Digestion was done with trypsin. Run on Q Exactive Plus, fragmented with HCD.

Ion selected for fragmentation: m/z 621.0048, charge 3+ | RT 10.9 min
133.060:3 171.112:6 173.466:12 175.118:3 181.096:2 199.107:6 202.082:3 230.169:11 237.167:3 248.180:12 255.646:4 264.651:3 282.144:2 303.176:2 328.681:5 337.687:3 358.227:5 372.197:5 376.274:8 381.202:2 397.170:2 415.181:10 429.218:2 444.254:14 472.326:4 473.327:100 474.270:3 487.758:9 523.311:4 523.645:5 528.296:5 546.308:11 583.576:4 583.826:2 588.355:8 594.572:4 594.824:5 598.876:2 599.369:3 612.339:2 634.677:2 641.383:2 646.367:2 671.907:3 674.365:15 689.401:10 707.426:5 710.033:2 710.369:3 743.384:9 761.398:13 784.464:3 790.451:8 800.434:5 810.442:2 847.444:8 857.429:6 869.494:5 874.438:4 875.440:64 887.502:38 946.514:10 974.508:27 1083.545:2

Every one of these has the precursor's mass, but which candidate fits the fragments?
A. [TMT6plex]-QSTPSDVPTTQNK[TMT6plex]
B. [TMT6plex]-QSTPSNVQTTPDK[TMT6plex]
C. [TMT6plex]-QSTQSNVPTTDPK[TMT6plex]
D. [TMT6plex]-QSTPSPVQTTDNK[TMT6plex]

Option C. b and y ions matched to peaks: 3 for A, 6 for B, 14 for C and 4 for D.

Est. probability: 99%
What each peak is: int PT-CO = 171.11, int PT-H2O = 181.10, int PT = 199.11, int SN = 202.08, tag ion = 230.17, y2++ = 237.17, b1+ = 358.23, y1+ = 376.27, int PTTD = 415.18, y6++ = 444.25, y2+ = 473.33, b3-H2O+ = 528.30, b3+ = 546.31, y3+ = 588.36, a4+ = 646.37, b4+ = 674.37, y4+ = 689.40, b5-H2O+ = 743.38, b5+ = 761.40, y5+ = 790.45, a6+ = 847.44, b6-H2O+ = 857.43, y6-H2O+ = 869.49, b6+ = 875.44, y6+ = 887.50, a7+ = 946.51, b7+ = 974.51